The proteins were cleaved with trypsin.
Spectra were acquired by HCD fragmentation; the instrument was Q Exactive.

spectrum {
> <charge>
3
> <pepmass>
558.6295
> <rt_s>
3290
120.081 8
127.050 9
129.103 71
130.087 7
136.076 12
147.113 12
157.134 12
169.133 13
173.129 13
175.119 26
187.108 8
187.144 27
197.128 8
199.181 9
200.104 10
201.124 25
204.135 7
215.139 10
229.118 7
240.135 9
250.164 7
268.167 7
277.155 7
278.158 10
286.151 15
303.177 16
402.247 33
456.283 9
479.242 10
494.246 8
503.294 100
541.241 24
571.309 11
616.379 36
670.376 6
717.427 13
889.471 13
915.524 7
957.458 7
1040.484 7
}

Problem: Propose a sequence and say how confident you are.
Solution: VEKVDVDGDTLTVQR (0.99)

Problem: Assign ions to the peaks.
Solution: y1 = 175.12 | y2 = 303.18 | y3 = 402.25 | y4 = 503.29 | y5 = 616.38 | y6 = 717.43 | y8 = 889.47 | b2 = 229.12 | b4 = 456.28 | b5 = 571.31 | b6 = 670.38 | b9 = 957.46 | y2-NH3 = 286.15 | y9-NH3++ = 494.25 | b5-H2O++ = 277.16 | b10-H2O = 1040.48 | a2 = 201.12 | int TL-CO = 187.14 | int TL-H2O = 197.13 | int TL = 215.14

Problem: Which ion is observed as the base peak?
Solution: For m/z 503.294, the assignment is y4: the last 4 residues (TVQR), charge 1+.

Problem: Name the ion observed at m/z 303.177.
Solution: m/z 303.177: y2, the last 2 residues (QR), charge 1+.

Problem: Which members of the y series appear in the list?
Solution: y1, y2, y3, y4, y5, y6 and y8.